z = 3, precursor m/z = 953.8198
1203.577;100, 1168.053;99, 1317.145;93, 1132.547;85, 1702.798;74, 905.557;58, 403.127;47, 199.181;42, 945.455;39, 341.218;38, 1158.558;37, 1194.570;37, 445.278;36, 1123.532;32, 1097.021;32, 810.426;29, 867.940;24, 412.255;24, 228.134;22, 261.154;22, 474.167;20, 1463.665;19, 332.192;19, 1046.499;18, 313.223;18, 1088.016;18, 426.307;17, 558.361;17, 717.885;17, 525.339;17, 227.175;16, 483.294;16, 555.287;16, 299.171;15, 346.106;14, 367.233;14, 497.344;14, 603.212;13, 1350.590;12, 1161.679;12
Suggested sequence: LLGGLAAATSSSKPEYQQQSSSLHTQVA
Confidence: very likely
Modified residues: none
Formula: C122H199N35O44
Monoisotopic mass: 2858.4410 Da
Error: -1.2 ppm
Matched intensity: 59%
Backbone bonds with an ion: 9 of 27
Peptide ends: one end was not made by the enzyme
Labelled peaks:
199.181	a2
227.175	b2
228.134	internal-QV
299.171	y3-H2O
313.223	a4
341.218	b4
497.344	a6
525.339	b6
555.287	y5
1046.499	y19^2
1097.021	y20^2
1123.532	y21-H2O^2
1132.547	y21^2
1168.053	y22^2
1194.570	y23-H2O^2
1203.577	y23^2
1317.145	y26^2
1702.798	y15

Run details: The sample is from Arabidopsis thaliana. Enzymatic digestion was performed using trypsin.